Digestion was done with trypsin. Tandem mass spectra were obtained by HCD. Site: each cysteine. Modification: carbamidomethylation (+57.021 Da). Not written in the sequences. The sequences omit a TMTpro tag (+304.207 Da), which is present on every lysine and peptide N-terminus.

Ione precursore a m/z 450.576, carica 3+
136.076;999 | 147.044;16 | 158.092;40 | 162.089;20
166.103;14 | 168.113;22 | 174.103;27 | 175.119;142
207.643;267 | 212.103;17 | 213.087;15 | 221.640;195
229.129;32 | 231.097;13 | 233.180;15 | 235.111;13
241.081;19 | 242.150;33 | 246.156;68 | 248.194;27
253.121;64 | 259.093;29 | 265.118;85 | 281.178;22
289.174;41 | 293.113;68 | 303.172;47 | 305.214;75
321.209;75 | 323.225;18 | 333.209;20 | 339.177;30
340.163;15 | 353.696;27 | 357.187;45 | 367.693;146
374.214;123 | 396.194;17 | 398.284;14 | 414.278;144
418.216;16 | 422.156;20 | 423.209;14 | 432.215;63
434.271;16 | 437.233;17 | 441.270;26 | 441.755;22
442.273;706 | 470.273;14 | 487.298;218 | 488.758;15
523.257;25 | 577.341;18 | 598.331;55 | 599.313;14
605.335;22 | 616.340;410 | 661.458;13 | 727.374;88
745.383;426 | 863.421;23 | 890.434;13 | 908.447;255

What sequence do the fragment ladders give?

With a charge of 3+, the precursor at m/z 450.576 amounts to 1348.706 Da as a neutral molecule.

y series, C-terminal end first, starting from the mass of water plus a proton (19.018):
y1 175.119: +156.101 = R
y2 246.156: +71.037 = A
y3 374.214: +128.058 = Q
y4 487.298: +113.084 = L/I
y5 616.340: +129.042 = E
y6 745.383: +129.043 = E
y7 908.447: +163.064 = Y
From the last y ion up to MH+: 441.27 = H with the terminal +304.21

b series, N-terminal residue first, counted from a proton (1.007):
b1 442.273: +441.266 = H with the terminal +304.21
b2 605.335: +163.062 = Y
b4 863.421: +258.086 = possibly E + E

Peptide matched to the spectrum: HYEELQAR, computed mass 1348.706 Da. These steps cannot tell L from I.

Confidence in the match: 0.99
Explained peaks: 175.119: y1 +R; 246.156: y2 +A; 374.214: y3 +Q; 487.298: y4 +L; 616.340: y5 +E; 745.383: y6 +E; 908.447: y7 +Y; 442.273: b1 +H; 221.640: b1^2+; 605.335: b2 +Y; 303.172: b2^2+; 367.693: b3^2+ +E; 863.421: b4 +E; 432.215: b4^2+; 488.758: b5^2+ +L; 158.092: y1-17; 229.129: y2-17; 357.187: y3-17; 470.273: y4-17; 598.331: y5-18; 599.313: y5-17; 727.374: y6-18; 890.434: y7-18; 423.209: b4-18^2+; 414.278: a1; 577.341: a2; 231.097: internal-EE-28; 241.081: internal-EE-18; 242.150: internal-LQ; 259.093: internal-EE; 265.118: internal-YE-28; 293.113: internal-YE; 422.156: internal-YEE; 136.076: immonium Y; 305.214: cleaved tag